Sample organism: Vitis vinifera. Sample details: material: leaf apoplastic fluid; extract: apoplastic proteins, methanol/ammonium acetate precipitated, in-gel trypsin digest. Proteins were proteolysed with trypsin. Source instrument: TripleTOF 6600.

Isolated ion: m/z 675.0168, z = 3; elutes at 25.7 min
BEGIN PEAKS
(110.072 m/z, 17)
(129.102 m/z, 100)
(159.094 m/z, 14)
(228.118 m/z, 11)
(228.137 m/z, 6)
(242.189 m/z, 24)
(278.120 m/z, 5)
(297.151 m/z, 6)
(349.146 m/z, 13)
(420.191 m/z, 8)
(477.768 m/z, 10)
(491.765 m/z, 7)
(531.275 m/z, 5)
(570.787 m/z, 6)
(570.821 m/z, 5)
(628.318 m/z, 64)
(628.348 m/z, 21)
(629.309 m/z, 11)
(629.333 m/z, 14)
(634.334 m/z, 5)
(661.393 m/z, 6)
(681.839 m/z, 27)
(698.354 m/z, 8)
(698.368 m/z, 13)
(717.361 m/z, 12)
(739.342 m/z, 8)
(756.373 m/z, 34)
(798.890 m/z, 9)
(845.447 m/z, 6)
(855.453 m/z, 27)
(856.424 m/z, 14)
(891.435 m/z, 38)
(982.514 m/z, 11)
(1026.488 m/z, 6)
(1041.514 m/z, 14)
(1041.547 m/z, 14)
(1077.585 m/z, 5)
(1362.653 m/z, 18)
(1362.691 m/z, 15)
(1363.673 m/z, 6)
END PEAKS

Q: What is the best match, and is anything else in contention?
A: {"LKANYAPSHWVQPGQGNR": "99%"}

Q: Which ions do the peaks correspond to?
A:
110.072: imm(H)
159.094: imm(W)
228.137: internal-VQ
242.189: b2
420.191: internal-ANYA
491.765: b9 2+
531.275: y5
628.318: y6
634.334: b11 2+
661.393: b6
681.839: y12 2+
698.368: b12 2+
717.361: y13 2+
739.342: y7-NH3
756.373: y7
798.890: y14 2+
845.447: b8
855.453: y8
891.435: y16 2+
982.514: b9
1041.514: y9
1362.653: y12
1363.673: y12 isotope

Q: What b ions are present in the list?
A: b2, b6, b8, b9, b11 and b12.

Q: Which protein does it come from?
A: Basic secretory protease (BSP_2, A0A438EPU2), residues 178 to 195 (shared; other genes: 3).